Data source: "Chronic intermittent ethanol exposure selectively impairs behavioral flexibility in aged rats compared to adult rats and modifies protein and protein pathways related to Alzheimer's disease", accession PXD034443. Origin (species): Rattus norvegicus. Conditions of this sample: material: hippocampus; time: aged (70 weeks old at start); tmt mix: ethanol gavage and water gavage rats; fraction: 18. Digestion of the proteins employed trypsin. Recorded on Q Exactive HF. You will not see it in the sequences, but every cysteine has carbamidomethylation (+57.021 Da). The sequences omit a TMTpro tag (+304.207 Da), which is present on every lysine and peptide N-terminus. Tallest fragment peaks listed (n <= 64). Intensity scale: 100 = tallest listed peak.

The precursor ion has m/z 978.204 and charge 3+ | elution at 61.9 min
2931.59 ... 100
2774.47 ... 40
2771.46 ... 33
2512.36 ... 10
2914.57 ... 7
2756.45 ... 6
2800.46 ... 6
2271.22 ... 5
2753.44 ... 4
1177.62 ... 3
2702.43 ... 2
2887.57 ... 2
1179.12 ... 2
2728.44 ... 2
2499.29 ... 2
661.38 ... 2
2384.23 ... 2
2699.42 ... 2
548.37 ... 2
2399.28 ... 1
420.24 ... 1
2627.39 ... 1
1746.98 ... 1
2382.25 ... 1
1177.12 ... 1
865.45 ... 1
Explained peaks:
548.37  y2 +PK
1746.98  y14
420.24  b1 +D
661.38  b3 +IQ
2382.25  y20-H2O
Hits:
  DIQPEVAEATVPGRPGAELQPK with a sodium ion in place of a proton (+21.982 Da) (unlocalised) [tentative]